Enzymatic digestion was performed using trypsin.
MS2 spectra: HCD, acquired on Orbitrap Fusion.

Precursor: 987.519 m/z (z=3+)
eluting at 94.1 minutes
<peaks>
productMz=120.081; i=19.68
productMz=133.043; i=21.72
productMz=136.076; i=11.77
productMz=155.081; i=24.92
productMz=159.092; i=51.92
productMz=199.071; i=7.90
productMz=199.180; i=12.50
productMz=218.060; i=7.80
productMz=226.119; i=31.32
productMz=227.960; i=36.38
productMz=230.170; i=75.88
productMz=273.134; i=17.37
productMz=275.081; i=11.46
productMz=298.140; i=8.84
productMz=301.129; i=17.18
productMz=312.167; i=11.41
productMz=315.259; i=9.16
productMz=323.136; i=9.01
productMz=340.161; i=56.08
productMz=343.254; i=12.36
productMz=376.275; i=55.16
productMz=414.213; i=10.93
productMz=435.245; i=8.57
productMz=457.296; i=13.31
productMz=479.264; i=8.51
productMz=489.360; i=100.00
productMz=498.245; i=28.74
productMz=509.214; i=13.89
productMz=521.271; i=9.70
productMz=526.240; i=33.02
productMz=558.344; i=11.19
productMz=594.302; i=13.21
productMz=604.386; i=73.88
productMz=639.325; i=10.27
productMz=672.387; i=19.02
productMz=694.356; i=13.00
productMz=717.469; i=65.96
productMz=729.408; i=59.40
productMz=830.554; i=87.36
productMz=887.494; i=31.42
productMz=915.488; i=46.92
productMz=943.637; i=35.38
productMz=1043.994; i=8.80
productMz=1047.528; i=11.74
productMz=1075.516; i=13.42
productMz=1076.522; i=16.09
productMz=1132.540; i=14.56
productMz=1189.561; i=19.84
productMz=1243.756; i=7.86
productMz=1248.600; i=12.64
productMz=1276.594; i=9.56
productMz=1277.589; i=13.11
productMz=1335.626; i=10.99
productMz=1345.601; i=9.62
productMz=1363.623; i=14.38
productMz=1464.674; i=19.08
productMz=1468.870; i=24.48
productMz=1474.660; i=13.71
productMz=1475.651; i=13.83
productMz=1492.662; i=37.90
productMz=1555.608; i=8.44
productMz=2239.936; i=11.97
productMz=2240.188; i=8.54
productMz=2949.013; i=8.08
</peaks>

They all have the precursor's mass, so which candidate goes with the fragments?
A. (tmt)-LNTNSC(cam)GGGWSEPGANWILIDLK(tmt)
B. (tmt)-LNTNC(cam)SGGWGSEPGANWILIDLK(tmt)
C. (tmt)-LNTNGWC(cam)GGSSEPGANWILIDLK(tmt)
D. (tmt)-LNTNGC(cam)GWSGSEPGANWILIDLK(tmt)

Candidate C. Match counts for b and y ions: 15 for A, 15 for B, 20 for C and 17 for D.

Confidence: high, 99%
Explained peaks: 133.043 is Imm-C(cam), 155.081 is int(PG), 159.092 is Imm-W, 218.060 is int(C(cam)G), 226.119 is int(PGA), 230.170 is whole tag, 273.134 is int(NW-CO), 275.081 is int(C(cam)GG), 301.129 is int(NW), 315.259 is a1, 340.161 is int(PGAN), 343.254 is b1, 376.275 is y1, 414.213 is int(NWI), 457.296 is b2, 489.360 is y2, 526.240 is int(PGANW), 558.344 is b3, 604.386 is y3, 639.325 is int(PGANWI), 672.387 is b4, 717.469 is y4, 729.408 is b5, 830.554 is y5, 887.494 is a6, 915.488 is b6, 943.637 is y6, 1047.528 is a7, 1075.516 is b7, 1076.522 is b7 M+1, 1132.540 is b8, 1189.561 is b9, 1243.756 is y8, 1248.600 is a10, 1276.594 is b10, 1277.589 is b10 M+1, 1335.626 is a11, 1363.623 is b11, 1464.674 is a12, 1468.870 is y11, 1474.660 is b12-H2O, 1475.651 is b12-NH3, 1492.662 is b12